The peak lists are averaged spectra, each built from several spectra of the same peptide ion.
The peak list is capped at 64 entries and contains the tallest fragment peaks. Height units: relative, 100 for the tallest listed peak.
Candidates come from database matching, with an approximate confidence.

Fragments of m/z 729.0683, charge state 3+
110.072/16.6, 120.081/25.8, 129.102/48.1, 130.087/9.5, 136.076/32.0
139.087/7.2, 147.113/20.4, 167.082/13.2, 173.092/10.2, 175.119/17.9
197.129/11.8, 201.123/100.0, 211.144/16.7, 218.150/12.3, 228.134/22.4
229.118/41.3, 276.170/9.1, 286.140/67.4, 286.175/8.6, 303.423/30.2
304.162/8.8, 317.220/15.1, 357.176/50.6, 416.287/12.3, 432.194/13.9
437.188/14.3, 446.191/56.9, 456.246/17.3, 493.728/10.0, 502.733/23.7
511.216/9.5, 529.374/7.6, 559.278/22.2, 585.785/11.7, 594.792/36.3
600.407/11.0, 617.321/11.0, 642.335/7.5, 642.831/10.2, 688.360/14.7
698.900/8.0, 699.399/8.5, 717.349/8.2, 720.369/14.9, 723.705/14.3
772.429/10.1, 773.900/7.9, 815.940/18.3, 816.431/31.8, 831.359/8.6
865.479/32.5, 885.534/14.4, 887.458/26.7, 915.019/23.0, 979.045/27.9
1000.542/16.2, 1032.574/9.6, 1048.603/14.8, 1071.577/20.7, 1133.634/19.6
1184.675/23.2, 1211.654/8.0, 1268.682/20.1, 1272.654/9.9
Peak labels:
147.113,y_1 +K
218.150,y_2 +A
317.220,y_3 +V
416.287,y_4 +V
529.374,y_5 +I
600.407,y_6 +A
885.534,y_9 +GDL
1048.603,y_10 +Y
1211.654,y_11 +Y
1268.682,y_12 +G
698.900,y_13++ +K
772.429,y_14++ +F
815.940,y_15++ +S
865.479,y_16++ +V
915.019,y_17++ +V
979.045,y_19++ +GA
229.118,b_2 +DL
286.140,b_3 +G
357.176,b_4 +A
456.246,b_5 +V
129.102,y_1-H2O
130.087,y_1-NH3
201.123,a_2
228.134,int(GAV)
276.170,int(FK)
286.175,int(VVS)
120.081,imm(F)
136.076,imm(Y)
699.399,y_13++ 13C
816.431,y_15++ 13C
What it could be:
1. DLGAVVSFKGYYGDLAIVVAK 99%
PTMs: none | Formula: C103H161N23O29 | Theoretical neutral mass: 2184.1831 Da | Share of listed intensity explained: 57% | Residues the ladder does not order: D1-L2, G13-L15

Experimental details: Species of origin: Escherichia coli. The fragments were produced by HCD.